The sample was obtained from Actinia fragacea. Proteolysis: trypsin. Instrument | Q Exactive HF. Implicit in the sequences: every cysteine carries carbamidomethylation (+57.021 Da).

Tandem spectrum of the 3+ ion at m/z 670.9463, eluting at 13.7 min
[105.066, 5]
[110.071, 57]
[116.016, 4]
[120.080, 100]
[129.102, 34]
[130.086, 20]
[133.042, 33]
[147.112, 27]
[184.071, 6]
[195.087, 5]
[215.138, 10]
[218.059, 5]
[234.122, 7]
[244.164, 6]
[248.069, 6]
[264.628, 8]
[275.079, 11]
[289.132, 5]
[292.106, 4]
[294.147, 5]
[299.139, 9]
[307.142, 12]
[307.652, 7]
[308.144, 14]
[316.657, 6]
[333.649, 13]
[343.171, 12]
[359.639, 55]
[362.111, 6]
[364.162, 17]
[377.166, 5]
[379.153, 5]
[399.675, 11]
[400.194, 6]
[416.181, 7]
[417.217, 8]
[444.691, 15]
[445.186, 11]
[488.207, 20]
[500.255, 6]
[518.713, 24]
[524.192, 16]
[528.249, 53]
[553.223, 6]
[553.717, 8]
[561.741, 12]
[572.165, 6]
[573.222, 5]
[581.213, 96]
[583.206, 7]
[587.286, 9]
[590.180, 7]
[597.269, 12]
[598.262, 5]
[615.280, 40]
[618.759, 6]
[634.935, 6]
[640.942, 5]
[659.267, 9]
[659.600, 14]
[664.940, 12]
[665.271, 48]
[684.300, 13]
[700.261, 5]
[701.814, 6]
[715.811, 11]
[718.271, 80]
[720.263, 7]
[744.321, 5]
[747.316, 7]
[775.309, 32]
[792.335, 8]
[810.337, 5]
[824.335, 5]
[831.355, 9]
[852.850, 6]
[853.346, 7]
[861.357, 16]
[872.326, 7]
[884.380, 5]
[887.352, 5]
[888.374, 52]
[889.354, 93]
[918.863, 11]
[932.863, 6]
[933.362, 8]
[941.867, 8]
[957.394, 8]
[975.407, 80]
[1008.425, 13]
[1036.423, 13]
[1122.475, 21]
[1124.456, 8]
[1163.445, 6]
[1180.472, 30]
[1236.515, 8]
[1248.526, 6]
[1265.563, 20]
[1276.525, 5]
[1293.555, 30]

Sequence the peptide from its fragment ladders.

For the precursor at m/z 670.9463 in charge state 3+, the neutral mass is 2009.817 Da.

y ladder (C-terminus first), start = water + proton (19.018):
y1 147.112: +128.094 = K
y2 307.142: +160.030 = C(+57.02)
y3 364.162: +57.020 = G
y4 524.192: +160.030 = C(+57.02)
y5 581.213: +57.021 = G
y6 718.271: +137.058 = H
y7 831.355: +113.084 = L/I
y8 888.374: +57.019 = G
y9 975.407: +87.033 = S
y10 1122.475: +147.068 = F
y11 1236.515: +114.040 = N
Whole peptide (MH+) minus the last y ion: 774.31 = a gap of unknown composition

b ladder (N-terminus first), start = proton (1.007):
b ion 343.171: +342.164 = a gap, perhaps R + W
b ion 400.194: +57.023 = G
b ion 528.249: +128.055 = Q
b ion 615.280: +87.031 = S
b ion 775.309: +160.029 = C(+57.02)
b ion 889.354: +114.045 = N
b ion 1036.423: +147.069 = F
b ion 1180.472: +144.049 = a gap, perhaps G + S
b ion 1293.555: +113.083 = L/I

Combined: [342.164 Da]GQSCNFSGLHGCGCK. These steps give only the mass of each gap. L stands for leucine or isoleucine, which have the same mass.

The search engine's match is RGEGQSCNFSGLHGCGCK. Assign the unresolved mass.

RGE accounts for the 342.164 gap (calc. 342.165).
The whole peptide comes to 2009.825 Da, against 2009.817 measured.

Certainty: 99%
Annotation: 120.08 imm F; 581.21 y5; 889.35 b8; 975.41 y9; 718.27 y6; 110.07 imm H; 359.64 y6^2+; 528.25 b5; 888.37 y8; 665.27 p-NH3^3+; 615.28 b6; 129.10 y1-H2O; 133.04 imm C(cam); 775.31 b7; 1293.56 b12; 1180.47 b11; 147.11 y1; 518.71 b9^2+; 1122.48 y10; 1265.56 a12; 488.21 y9^2+; 130.09 y1-NH3; 364.16 y3; 524.19 y4; 861.36 a8; 444.69 y8^2+; 308.14 b6^2+; 1036.42 b9; 1008.43 a9; 343.17 b3; 597.27 b6-H2O; 664.94 p-H2O^3+; 561.74 y10^2+; 307.14 y2; 715.81 b13^2+; 275.08 int CN; 918.86 y17-H2O^2+; 831.36 y7; 587.29 a6; 299.14 b6-H2O^2+; 1236.52 y11; 264.63 b5^2+; 553.72 b10-NH3^2+; 933.36 b17^2+ isotope; 957.39 y9-H2O; 747.32 a7; 853.35 b16^2+ isotope; 416.18 y7^2+; 872.33 b8-NH3; 500.26 a5; 400.19 b4; 852.85 b16^2+; 1163.45 b11-NH3; 932.86 b17^2+; 618.76 y11^2+; 362.11 int SCN; 553.22 b10-H2O^2+; 248.07 int SC; 218.06 int GC; 744.32 b14^2+; 824.34 b15^2+; 379.15 b7-H2O^2+; 1276.53 b12-NH3; 195.09 int HG; 289.13 y2-H2O